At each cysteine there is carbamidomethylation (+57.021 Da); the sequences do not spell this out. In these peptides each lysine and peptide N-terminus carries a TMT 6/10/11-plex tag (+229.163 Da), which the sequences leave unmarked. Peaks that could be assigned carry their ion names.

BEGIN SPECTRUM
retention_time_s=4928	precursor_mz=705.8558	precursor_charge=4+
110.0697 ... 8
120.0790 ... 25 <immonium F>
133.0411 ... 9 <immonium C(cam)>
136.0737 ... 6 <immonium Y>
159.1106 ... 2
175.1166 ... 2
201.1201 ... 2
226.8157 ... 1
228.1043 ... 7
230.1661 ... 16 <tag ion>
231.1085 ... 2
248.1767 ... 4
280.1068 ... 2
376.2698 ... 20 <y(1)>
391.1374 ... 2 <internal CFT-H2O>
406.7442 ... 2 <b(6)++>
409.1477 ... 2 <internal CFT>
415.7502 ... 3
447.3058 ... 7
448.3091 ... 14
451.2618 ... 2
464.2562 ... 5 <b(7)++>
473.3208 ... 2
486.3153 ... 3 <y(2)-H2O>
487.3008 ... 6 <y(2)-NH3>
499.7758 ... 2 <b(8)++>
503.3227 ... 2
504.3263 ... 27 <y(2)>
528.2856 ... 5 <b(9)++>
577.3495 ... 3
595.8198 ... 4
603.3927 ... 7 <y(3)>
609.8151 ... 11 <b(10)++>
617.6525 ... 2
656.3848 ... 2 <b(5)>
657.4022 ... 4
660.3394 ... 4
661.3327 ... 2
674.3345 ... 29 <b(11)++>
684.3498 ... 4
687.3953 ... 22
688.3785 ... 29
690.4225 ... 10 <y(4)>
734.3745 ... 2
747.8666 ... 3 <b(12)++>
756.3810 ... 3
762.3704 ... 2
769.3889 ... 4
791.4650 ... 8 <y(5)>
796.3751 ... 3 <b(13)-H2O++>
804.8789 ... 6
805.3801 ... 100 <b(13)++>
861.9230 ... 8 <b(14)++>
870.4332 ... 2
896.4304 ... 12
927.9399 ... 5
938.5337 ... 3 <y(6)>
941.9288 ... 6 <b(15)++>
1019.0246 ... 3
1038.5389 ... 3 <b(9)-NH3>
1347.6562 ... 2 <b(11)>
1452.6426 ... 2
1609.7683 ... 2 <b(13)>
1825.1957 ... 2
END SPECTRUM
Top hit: GGQALRDAGYEFDICFTSVQK (99%)
PTMs: only the fixed ones
Formula: C119[13C]8H196N30[15N]2O38S
Monoisotopic mass: 2819.4318 Da
Precursor error: -13.4 ppm
Source protein: Phosphoglycerate mutase 1 (Pgam1, Q9DBJ1)
Position in protein: 41-61
Taxon: Mus musculus
Observed mass: 2819.394 Da
Residues whose order the peaks leave open: G1-L5

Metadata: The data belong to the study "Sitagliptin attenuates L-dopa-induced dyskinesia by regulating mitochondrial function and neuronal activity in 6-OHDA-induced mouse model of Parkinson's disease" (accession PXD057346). Taxon: Mus musculus. Sample conditions: run type: fraction series; material: striatum; mixed conditions: vehicle + L-dopa and sitagliptin + L-dopa; fraction: fraction 07. Peptides were generated by digestion with trypsin. MS instrument: Orbitrap Exploris 240 | fragmentation: HCD.